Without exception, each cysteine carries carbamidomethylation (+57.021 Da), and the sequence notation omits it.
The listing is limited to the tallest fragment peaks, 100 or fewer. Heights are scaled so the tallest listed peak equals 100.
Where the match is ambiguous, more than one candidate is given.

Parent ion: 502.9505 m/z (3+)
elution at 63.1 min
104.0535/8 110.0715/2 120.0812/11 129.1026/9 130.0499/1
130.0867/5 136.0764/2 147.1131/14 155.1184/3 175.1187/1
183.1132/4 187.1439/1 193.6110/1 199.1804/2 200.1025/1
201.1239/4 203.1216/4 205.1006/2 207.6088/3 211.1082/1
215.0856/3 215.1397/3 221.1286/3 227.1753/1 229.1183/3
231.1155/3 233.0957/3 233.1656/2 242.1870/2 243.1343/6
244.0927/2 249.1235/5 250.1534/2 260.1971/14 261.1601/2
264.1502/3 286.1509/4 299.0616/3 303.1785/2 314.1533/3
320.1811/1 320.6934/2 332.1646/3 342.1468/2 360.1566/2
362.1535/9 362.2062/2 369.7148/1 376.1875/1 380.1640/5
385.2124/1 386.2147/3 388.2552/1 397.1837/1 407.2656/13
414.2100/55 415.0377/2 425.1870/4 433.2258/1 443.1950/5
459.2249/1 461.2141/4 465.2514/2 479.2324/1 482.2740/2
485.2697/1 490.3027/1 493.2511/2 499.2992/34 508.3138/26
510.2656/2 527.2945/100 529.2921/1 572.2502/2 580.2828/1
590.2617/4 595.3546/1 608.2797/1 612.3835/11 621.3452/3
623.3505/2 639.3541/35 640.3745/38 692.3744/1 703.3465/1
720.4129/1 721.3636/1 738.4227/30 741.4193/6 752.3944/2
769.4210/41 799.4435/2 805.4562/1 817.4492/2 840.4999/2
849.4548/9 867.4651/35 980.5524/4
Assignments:
mz,ion
147.11,y1 +K
260.20,y2 +L
407.27,y3 +F
508.31,y4 +T
639.35,y5 +M
320.18,y5^2
738.42,y6 +V
369.71,y6^2
867.47,y7 +E
980.55,y8 +L
286.15,b2 +RE
414.21,b3 +Q
207.61,b3^2
527.29,b4 +L
264.15,b4^2
640.37,b5 +L
320.69,b5^2
769.42,b6 +E
385.21,b6^2
129.10,y1-H2O
130.09,y1-NH3
242.19,y2-H2O
490.30,y4-H2O
621.35,y5-H2O
720.41,y6-H2O
849.45,y7-H2O
397.18,b3-NH3
510.27,b4-NH3
623.35,b5-NH3
752.39,b6-NH3
386.21,a3
499.30,a4
612.38,a5
741.42,a6
199.18,int LL-CO
201.12,int EV-CO
203.12,int VM-CO
205.10,int MT-CO
211.11,int EV-H2O
215.09,int MT-H2O
215.14,int LE-CO
221.13,int TF-CO
227.18,int LL
229.12,int EV
231.12,int VM
233.10,int MT
233.17,int FL-CO
243.13,int LE
249.12,int TF
261.16,int FL
314.15,int VMT-H2O
332.16,int VMT
342.15,int EVM-H2O
360.16,int EVM
362.15,int MTF-H2O
362.21,int TFL
380.16,int MTF
461.21,int EVMT
479.23,int VMTF
493.25,int MTFL
104.05,imm. M
120.08,imm. F
First choice: REQLLEVMTFLK
Match probability: 99%
Lower-ranked matches: none
Precursor mass error: +1.4 ppm
Backbone bonds with an ion: 10 of 11
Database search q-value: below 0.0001
Taxon: Photorhabdus laumondii
Residues the ladder does not order: R1-E2

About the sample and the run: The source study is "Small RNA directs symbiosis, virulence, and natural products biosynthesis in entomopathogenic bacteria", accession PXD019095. Organism of origin: Photorhabdus laumondii. Proteins were proteolysed with trypsin. Instrument for these spectra: Q Exactive.